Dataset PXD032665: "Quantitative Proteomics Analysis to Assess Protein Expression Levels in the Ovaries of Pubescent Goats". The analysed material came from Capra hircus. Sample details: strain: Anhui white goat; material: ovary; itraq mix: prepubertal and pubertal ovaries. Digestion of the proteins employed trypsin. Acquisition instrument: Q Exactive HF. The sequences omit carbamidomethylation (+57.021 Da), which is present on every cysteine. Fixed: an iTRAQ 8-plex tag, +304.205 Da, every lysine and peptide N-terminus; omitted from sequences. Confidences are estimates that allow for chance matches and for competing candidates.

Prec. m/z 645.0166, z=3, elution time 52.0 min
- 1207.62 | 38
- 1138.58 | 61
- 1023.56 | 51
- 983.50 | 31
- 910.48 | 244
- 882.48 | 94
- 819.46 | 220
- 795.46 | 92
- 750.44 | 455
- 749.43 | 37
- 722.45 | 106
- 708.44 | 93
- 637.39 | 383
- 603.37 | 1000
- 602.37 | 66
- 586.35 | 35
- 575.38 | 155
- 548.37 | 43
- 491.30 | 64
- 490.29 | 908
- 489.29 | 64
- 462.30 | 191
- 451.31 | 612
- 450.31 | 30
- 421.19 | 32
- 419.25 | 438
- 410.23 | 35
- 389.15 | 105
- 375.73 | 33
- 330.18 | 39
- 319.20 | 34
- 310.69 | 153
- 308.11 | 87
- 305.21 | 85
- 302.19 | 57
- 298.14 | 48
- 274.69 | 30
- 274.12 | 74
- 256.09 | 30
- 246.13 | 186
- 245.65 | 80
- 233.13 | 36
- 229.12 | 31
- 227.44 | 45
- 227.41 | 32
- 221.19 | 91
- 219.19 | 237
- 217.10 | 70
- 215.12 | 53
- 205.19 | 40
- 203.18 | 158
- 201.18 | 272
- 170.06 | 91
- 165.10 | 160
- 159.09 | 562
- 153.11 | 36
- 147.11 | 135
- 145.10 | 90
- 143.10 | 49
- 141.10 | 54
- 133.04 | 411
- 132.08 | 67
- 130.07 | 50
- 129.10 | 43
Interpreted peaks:
451.31 → y1+
637.39 → y2+
319.20 → y2++
708.44 → y3+
795.46 → y4+
419.25 → b1+
490.29 → b2+
603.37 → b3+
750.44 → b4+
910.48 → b5+
1023.56 → b6+
1138.58 → b7+
310.69 → y2-NH3++
586.35 → b3-NH3+
462.30 → a2+
575.38 → a3+
722.45 → a4+
882.48 → a5+
246.13 → int(CL-CO)
274.12 → int(CL)
308.11 → int(FC)
389.15 → int(CLD)
133.04 → imm. C(cam)
159.09 → imm. W
305.21 → cleaved tag
Putative peptide: NALFCLDSAWK
Certainty: 99%
Modified residues: only the fixed ones; Elemental formula: C74[13C]14H137N21[15N]2O23S; Calculated mass: 1932.0389 Da; Cleavages seen: 10 of 10; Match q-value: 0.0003; Measured neutral mass: 1932.028 Da; Residues the ladder does not order: none